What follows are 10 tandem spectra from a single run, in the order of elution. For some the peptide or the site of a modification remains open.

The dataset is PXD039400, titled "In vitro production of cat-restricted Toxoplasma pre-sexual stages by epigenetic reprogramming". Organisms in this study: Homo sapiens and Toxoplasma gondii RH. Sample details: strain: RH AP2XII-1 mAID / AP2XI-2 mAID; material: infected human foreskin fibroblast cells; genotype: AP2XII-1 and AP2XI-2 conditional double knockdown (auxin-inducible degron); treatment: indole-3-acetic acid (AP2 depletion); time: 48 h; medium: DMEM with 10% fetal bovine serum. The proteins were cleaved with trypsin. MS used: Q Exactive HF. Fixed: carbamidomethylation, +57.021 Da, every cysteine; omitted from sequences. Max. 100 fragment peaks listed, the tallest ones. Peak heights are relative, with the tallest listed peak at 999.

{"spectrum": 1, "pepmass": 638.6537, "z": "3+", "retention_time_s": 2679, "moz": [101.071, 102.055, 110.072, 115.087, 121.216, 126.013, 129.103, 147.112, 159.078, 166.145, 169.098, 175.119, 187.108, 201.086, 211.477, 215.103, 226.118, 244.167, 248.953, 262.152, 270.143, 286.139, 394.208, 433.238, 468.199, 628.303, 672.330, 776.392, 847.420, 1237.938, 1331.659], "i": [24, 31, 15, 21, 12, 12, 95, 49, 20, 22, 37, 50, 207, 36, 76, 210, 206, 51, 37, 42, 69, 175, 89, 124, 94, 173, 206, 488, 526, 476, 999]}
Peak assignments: 1331.659 = y13, 847.420 = y8, 776.392 = y7, 215.103 = b2, 187.108 = a2, 672.330 = y6-NH3, 226.118 = internal PQ, 286.139 = b3, 433.238 = y4, 129.103 = y1-H2O, 394.208 = internal APQP, 270.143 = internal PAT, 147.112 = y1, 169.098 = internal AP, 101.071 = imm Q, 159.078 = internal AS
Suggested sequence: DVAAPQPATSQASQQSAQK as its M+1 isotope - 0.90
Monoisotopic mass: 1911.9286 Da
From protein: Transmembrane protein (TGRH88_059310, A0A7J6JTV6)
Taxon: Toxoplasma gondii

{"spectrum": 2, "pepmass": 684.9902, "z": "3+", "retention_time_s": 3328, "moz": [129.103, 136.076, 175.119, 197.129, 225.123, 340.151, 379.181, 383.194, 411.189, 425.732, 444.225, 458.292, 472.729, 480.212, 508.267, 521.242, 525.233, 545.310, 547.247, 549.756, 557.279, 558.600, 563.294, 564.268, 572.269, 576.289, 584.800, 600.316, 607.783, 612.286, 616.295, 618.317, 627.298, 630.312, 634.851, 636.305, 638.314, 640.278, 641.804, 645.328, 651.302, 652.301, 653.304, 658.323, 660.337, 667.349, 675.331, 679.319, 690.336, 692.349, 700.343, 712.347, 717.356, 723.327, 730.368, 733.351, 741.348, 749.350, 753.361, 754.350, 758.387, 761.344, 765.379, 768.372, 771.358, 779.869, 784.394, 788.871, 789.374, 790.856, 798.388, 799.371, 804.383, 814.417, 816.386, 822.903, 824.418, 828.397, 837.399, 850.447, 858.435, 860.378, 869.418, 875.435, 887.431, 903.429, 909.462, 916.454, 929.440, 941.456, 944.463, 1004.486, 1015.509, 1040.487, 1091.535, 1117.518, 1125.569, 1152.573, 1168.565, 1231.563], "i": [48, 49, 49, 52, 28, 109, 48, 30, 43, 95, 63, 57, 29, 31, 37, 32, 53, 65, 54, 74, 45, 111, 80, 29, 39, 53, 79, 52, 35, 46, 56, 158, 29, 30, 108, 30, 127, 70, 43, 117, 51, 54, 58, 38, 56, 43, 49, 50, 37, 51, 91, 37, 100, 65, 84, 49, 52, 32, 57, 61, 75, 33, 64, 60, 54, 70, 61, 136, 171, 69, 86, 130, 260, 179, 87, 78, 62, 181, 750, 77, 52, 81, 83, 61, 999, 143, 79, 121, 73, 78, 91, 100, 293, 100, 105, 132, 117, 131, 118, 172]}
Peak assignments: 837.399 = y15²⁺, 828.397 = y15-H2O²⁺, 814.417 = y7, 1231.563 = y11, 789.374 = y14²⁺ M+1, 788.871 = y14²⁺, 1117.518 = y10, 929.440 = y8, 779.869 = y14-H2O²⁺, 616.295 = y11²⁺, 175.119 = y1, 136.076 = imm Y, 658.323 = internal PPTFNT, 607.783 = y11-NH3²⁺
Suggested sequence: YGGTPPTFNTSDQSSHSLR as its M+1 isotope - 0.85
Monoisotopic mass: 2050.9344 Da
From protein: Uncharacterized protein (TGRH88_042450, A0A7J6K0L2)
Taxon: Toxoplasma gondii

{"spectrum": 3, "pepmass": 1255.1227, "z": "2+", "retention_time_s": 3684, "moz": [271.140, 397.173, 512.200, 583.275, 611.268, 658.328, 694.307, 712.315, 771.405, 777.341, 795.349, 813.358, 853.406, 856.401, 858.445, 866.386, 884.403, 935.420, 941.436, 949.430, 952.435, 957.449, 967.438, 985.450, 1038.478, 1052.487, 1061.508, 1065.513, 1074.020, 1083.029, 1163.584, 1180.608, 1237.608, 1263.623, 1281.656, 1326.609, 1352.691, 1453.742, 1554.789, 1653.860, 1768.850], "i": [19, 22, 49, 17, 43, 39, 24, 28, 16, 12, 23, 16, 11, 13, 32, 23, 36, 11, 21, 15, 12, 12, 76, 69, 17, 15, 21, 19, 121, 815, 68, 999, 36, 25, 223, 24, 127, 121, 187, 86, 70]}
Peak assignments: 1180.608 = y12, 1083.029 = y22²⁺, 1281.656 = y13, 1554.789 = y16, 1352.691 = y14, 1074.020 = y22-H2O²⁺, 1453.742 = y15, 1653.860 = y17, 1163.584 = y12-NH3, 512.200 = internal PPSDD, 611.268 = internal PPSDDV, 658.328 = y7, 858.445 = y9, 1326.609 = b14, 397.173 = internal PPSD, 271.140 = b3, 771.405 = y8, 952.435 = b10, 935.420 = b10-NH3
Suggested sequence: GNVAPPSDDVTTATPPQSIGNSAGPR as its M+3 isotope - 0.90
Monoisotopic mass: 2505.2096 Da
From protein: Immune mapped protein 2 N-terminal domain-containing protein (BN1205_078940, B6KAN6)
Taxon: Toxoplasma gondii

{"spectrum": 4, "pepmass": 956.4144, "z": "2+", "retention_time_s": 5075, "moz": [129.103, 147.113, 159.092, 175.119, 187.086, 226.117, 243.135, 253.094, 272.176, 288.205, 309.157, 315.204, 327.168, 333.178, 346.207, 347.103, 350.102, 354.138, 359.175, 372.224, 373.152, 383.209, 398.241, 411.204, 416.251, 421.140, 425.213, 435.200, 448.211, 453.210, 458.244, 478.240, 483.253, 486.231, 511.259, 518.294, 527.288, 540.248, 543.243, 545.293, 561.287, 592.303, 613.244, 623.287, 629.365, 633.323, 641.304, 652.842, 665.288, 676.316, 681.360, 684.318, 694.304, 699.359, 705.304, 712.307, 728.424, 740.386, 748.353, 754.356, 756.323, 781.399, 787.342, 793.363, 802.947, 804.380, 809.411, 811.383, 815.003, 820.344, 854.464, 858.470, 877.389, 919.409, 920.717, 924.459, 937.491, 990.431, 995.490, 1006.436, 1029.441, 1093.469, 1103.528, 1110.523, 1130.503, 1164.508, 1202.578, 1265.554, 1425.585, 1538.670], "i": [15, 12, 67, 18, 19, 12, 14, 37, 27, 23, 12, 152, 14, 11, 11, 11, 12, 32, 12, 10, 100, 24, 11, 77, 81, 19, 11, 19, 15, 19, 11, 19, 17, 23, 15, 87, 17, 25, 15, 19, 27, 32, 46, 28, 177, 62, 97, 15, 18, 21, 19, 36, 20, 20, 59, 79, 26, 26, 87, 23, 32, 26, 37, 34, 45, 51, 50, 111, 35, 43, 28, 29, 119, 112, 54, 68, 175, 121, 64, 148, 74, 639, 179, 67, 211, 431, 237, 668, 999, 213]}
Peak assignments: 1425.585 = y12, 1265.554 = y11, 1093.469 = y9, 1164.508 = y10, 1538.670 = y13, 1006.436 = y8, 877.389 = y7, 373.152 = b3, 518.294 = y4, 748.353 = y6, 159.092 = imm W, 633.323 = y5, 288.205 = y2, 486.231 = b4, 175.119 = y1, 243.135 = internal EI, 458.244 = a4
Suggested sequence: GEWICTASEEDDTEIR as its M+1 isotope - 0.99
Monoisotopic mass: 1909.8000 Da
From protein: Uncharacterized protein (BN1205_054390, V4Z3D7)
Taxon: Toxoplasma gondii

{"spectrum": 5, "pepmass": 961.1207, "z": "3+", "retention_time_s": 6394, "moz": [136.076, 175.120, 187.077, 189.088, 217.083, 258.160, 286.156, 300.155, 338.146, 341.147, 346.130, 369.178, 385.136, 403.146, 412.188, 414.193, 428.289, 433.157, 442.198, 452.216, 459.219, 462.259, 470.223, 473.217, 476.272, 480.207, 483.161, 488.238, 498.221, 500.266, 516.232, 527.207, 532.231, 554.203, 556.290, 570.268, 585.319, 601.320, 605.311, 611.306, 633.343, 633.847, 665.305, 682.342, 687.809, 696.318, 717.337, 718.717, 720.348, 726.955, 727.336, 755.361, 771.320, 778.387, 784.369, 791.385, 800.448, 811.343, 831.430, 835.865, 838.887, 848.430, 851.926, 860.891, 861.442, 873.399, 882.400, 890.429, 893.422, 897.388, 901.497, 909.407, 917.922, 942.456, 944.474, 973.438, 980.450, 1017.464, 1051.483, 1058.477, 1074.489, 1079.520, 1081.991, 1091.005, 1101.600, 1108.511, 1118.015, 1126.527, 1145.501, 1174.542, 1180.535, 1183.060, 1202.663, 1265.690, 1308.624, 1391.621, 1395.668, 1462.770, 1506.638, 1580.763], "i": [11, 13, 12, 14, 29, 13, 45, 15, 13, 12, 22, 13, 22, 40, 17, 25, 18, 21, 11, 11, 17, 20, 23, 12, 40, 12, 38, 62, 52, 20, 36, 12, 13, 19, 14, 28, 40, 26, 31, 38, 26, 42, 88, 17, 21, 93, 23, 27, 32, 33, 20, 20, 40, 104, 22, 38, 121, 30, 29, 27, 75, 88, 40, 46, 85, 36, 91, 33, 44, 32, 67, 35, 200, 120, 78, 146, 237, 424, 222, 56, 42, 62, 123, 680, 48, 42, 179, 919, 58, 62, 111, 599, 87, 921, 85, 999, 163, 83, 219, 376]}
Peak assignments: 1126.527 = y21²⁺, 1091.005 = y20²⁺, 1183.060 = y22²⁺, 1017.464 = y19²⁺, 917.922 = y17²⁺, 1118.015 = y21-NH3²⁺, 1395.668 = y12, 973.438 = y18-NH3²⁺, 1081.991 = y20-H2O²⁺, 882.400 = y16²⁺, 848.430 = y7, 1308.624 = y11, 838.887 = y15²⁺, 1174.542 = y22-NH3²⁺, 488.238 = a5, 498.221 = b5-H2O, 476.272 = y4, 403.146 = b4, 611.306 = b6-H2O, 873.399 = y16-H2O²⁺, 516.232 = b5, 909.407 = y17-NH3²⁺, 720.348 = y6, 605.311 = y5, 217.083 = b2, 346.130 = b3, 385.136 = b4-H2O, 682.342 = b7-H2O, 300.155 = internal EGL, 189.088 = a2
Suggested sequence: SEEGLLAFAQASGSHSETTEKDETVEK as its M+1 isotope - 0.99
Monoisotopic mass: 2879.3309 Da
From protein: Uncharacterized protein (BN1205_070140, A0A125YG06)
Taxon: Toxoplasma gondii

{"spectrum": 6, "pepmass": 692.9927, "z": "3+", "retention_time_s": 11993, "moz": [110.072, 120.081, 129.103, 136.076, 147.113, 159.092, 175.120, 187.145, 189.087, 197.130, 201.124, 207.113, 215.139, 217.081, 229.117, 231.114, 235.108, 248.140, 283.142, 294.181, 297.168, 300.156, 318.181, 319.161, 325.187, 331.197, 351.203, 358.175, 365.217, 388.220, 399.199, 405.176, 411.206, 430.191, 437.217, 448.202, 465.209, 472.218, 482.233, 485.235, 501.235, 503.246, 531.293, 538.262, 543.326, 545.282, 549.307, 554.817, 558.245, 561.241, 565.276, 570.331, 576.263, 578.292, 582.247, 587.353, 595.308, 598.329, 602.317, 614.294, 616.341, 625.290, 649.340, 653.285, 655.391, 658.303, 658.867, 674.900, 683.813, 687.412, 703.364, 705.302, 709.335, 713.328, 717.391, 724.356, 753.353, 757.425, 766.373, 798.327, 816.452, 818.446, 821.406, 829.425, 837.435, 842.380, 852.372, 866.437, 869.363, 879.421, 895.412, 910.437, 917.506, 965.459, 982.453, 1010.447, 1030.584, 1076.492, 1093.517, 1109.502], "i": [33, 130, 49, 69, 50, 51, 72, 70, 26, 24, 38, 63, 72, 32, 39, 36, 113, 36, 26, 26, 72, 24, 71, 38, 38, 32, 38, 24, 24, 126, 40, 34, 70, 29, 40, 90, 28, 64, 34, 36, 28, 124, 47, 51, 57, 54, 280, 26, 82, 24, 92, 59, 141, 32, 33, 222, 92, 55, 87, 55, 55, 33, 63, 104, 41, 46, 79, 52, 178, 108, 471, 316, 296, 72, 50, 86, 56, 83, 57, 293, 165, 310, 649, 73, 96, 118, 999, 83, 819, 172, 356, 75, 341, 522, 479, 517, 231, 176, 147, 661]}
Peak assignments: 852.372 = y7, 869.363 = b8, 965.459 = y8, 982.453 = b9, 705.302 = y6, 798.327 = b7, 1076.492 = y9-NH3, 1093.517 = y9, 576.263 = y5, 120.081 = imm F, 448.202 = y4, 558.245 = y5-H2O, 538.262 = y9-H2O²⁺, 147.113 = y1, 129.103 = y1-H2O, 437.217 = internal IHDA, 319.161 = y3, 405.176 = internal FEQ, 110.072 = imm H, 217.081 = b2, 430.191 = y4-H2O, 189.087 = a2, 300.156 = internal DAI
Suggested sequence: SEDTIHDAIQIFEQEGDK as its M+2 isotope - 0.98
Monoisotopic mass: 2073.9491 Da
From protein: Alpha-soluble NSF attachment protein, putative (BN1205_071080, B9PQH9)
Taxon: Toxoplasma gondii

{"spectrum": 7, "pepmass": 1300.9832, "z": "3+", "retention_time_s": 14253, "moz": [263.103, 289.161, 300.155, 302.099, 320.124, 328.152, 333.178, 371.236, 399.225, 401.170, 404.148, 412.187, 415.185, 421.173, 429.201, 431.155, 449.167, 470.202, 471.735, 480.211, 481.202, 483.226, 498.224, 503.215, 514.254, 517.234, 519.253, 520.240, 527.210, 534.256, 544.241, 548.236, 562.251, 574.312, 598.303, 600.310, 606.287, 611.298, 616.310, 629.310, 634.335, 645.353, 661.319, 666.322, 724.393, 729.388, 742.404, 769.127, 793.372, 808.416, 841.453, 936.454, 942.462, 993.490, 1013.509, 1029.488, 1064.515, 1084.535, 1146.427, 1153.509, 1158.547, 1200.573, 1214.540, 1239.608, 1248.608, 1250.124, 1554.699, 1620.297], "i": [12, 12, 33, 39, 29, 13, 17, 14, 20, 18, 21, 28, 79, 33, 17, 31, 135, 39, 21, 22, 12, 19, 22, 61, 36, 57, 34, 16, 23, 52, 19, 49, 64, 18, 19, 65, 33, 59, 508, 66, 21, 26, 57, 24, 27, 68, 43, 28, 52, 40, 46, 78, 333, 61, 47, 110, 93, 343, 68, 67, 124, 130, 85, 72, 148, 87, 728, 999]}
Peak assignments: 1620.297 = y29²⁺, 616.310 = y5, 1084.535 = y9, 449.167 = b4, 415.185 = internal DGEI, 936.454 = y16²⁺, 729.388 = y6, 629.310 = internal PTETSL, 562.251 = b5, 661.319 = b6, 534.256 = y9-NH3²⁺, 302.099 = internal DGE, 470.202 = internal PWAD, 519.253 = y4, 300.155 = internal GEI, 421.173 = a4, 431.155 = b4-H2O, 320.124 = b3, 399.225 = internal GEIV, 598.303 = y5-H2O, 544.241 = b5-H2O, 333.178 = y3, 429.201 = internal PTET, 328.152 = internal PTE, 263.103 = b2
Suggested sequence: FDGEIVPTETSLIVNGQEVTISNTRDPEEIPWADK as its M+1 isotope - 0.75; FDGEIVPTETSLIVN[+0.9840]GQEVTISNTRDPEEIPWADK - 0.10
The 1 Da shift has two readings: isotope or deamidation.

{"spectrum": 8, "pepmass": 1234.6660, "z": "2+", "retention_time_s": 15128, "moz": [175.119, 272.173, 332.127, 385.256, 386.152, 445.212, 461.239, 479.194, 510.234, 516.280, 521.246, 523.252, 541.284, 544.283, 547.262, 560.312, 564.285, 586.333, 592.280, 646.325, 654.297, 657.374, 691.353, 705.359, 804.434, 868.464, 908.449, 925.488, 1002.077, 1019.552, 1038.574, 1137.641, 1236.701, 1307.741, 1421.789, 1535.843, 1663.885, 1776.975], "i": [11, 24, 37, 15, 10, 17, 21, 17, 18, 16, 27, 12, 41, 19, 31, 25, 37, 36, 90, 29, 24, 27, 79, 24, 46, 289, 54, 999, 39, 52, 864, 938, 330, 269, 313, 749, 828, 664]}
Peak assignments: 925.488 = y9, 1137.641 = y11, 1038.574 = y10, 1663.885 = y16, 1535.843 = y15, 1776.975 = y17, 1236.701 = y12, 1421.789 = y14, 868.464 = y8, 1307.741 = y13, 592.280 = b5, 691.353 = b6, 908.449 = y9-NH3, 804.434 = b7, 564.285 = a5, 332.127 = internal MEA, 586.333 = y5, 657.374 = y6, 521.246 = b4, 560.312 = y11-H2O²⁺, 272.173 = y2, 445.212 = internal LMEA, 385.256 = y3, 175.119 = y1
Suggested sequence: FLMEAVLQNNAVVLGPNASNLPR as its M+1 isotope - 0.99
Monoisotopic mass: 2466.3053 Da
From protein: HEAT repeat-containing protein (BN1205_026320, B6KJ39)
Taxon: Toxoplasma gondii

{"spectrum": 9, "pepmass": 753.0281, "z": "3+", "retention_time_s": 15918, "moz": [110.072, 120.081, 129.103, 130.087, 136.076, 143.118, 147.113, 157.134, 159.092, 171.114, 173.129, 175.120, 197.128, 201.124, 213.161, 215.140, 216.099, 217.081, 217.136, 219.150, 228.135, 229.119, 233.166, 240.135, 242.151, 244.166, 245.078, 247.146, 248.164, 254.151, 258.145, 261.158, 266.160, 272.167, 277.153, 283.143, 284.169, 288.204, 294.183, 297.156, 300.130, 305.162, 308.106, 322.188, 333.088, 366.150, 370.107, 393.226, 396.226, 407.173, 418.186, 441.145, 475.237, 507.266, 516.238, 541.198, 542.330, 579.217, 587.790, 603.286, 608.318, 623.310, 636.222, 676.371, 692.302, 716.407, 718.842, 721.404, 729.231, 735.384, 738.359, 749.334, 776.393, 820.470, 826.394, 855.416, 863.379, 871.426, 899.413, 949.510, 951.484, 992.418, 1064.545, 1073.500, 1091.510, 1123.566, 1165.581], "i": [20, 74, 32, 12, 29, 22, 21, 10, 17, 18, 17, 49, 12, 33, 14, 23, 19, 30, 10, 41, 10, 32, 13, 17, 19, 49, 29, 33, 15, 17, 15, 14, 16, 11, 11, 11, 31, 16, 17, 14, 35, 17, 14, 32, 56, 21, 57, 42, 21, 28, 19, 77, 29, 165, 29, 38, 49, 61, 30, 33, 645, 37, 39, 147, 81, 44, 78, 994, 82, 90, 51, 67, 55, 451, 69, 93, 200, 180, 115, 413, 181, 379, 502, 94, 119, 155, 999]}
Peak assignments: 1165.581 = y10, 721.404 = y6, 608.318 = y5, 1064.545 = y9, 820.470 = y7, 949.510 = y8, 992.418 = b9, 863.379 = b8, 507.266 = y4, 692.302 = b6, 120.081 = imm F, 749.334 = b7, 579.217 = b5, 333.088 = internal CGD, 175.120 = y1, 393.226 = y3, 219.150 = a2, 201.124 = internal VT, 247.146 = b2, 322.188 = y2, 229.119 = internal DL, 217.081 = internal TD, 245.078 = internal DE, 407.173 = b3, 215.140 = internal LT, 143.118 = internal LG-CO, 216.099 = internal TN, 171.114 = internal LG, 173.129 = internal VT-CO, 305.162 = y2-NH3, 308.106 = internal FC, 213.161 = internal VL, 197.128 = internal LT-H2O
Suggested sequence: VFCGDLGNEVTDEVLTNAFR as its M+1 isotope - 0.99
Monoisotopic mass: 2255.0528 Da
From protein: RNA recognition motif-containing protein (BN1205_046310, B9PUF4)
Taxon: Toxoplasma gondii

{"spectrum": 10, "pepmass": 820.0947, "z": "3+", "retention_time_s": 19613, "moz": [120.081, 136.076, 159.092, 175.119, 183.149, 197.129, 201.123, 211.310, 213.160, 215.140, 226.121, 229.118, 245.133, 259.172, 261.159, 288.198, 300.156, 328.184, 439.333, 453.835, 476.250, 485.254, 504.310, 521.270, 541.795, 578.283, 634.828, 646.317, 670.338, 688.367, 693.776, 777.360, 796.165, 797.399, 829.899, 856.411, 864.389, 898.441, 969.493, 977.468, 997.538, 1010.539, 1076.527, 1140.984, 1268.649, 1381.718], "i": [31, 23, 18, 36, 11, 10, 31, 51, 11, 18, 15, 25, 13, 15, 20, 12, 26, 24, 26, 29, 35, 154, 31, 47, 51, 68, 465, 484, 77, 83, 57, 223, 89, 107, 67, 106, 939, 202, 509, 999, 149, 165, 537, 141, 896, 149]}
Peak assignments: 977.468 = y9, 864.389 = y8, 1268.649 = b12, 1076.527 = y10, 969.493 = b9, 646.317 = y6, 634.828 = b12²⁺, 777.360 = y7, 485.254 = b9²⁺, 1381.718 = b13, 541.795 = b10²⁺, 175.119 = y1, 476.250 = b9-H2O²⁺, 201.123 = internal VT, 300.156 = internal IAD, 229.118 = internal EV, 328.184 = internal DLV, 213.160 = internal LV, 183.149 = a2
Suggested sequence: LPSRDEVTAIADLVLSMPTSGER as its M+1 isotope - 0.90
Monoisotopic mass: 2456.2581 Da
From protein: mannosyl-oligosaccharide glucosidase (BN1205_089790, V4ZGP4)
Taxon: Toxoplasma gondii